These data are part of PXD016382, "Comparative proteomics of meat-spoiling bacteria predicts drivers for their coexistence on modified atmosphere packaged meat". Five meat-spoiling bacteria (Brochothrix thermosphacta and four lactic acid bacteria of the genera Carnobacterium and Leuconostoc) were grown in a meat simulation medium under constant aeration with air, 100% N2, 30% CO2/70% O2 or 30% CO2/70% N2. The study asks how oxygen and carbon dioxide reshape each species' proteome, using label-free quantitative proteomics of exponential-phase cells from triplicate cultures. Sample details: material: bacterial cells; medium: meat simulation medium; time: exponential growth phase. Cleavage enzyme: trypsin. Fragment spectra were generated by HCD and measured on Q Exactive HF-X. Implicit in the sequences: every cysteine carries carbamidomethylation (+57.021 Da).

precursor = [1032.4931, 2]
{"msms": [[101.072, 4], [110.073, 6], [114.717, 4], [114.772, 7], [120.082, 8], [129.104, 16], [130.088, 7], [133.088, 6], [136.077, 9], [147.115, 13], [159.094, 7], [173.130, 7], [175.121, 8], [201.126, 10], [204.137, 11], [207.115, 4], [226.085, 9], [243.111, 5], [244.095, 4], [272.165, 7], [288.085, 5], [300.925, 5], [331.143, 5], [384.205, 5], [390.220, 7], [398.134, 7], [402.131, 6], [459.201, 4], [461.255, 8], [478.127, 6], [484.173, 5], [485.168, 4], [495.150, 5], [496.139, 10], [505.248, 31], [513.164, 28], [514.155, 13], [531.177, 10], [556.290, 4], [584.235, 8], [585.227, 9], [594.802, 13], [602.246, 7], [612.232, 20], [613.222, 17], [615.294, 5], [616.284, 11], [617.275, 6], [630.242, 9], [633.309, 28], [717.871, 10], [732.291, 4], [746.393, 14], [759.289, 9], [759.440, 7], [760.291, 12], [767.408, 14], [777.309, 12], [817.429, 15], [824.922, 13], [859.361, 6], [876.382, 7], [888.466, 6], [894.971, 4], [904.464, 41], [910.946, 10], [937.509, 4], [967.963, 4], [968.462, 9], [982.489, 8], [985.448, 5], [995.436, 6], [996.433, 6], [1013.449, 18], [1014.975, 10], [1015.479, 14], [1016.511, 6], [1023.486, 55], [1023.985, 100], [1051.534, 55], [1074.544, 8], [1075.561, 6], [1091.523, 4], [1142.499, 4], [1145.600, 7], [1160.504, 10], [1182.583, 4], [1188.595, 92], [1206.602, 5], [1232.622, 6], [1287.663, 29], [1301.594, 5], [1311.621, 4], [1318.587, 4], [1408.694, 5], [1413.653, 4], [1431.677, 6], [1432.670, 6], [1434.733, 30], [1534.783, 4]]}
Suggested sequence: ENGDDVFVHFSAIQGD[-18.0106]GFK 85%
Mods: dehydration on D16; Calculated mass: 2062.9385 Da; Error: +16.1 ppm; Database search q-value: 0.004; Protein match: Cold-shock protein (RAK27_16310, A0AAW9K9G6); Residues: 21-39; Protein's organism: Carnobacterium maltaromaticum; Observed mass: 2062.972 Da; Order taken from the database: G3-D4, G15-F18
Assigned peaks: 101.072 imm Q | 110.073 imm H | 120.082 imm F | 129.104 y1-H2O | 130.088 y1-NH3 | 147.115 y1 | 226.085 b2-H2O | 244.095 b2 | 272.165 int(SAI) | 288.085 int(GDD) | 384.205 int(FVH) | 398.134 b4-H2O | 402.131 int(NGDD) | 505.248 y5 | 513.164 b5-H2O | 514.155 b5-NH3 | 531.177 b5 | 594.802 y11++ | 602.246 a6 | 612.232 b6-H2O | 613.222 b6-NH3 | 615.294 y6-H2O | 616.284 y6-NH3 | 630.242 b6 | 633.309 y6 | 717.871 y13++ | 746.393 y7 | 760.291 b7-NH3 | 767.408 y14++ | 777.309 b7 | 817.429 y8 | 824.922 y15++ | 859.361 b8-NH3 | 876.382 b8 | 904.464 y9 | 910.946 y17++ | 967.963 y18++ | 968.462 y18++ iso1 | 985.448 a9 | 995.436 b9-H2O | 996.433 b9-H2O iso1 | 1013.449 b9 | 1023.486 p-H2O++ | 1023.985 p-NH3++ | 1051.534 y10 | 1142.499 b10-H2O | 1160.504 b10 | 1188.595 y11 | 1287.663 y12 | 1318.587 b12 | 1413.653 b13-H2O | 1431.677 b13 | 1432.670 b13 iso1 | 1434.733 y13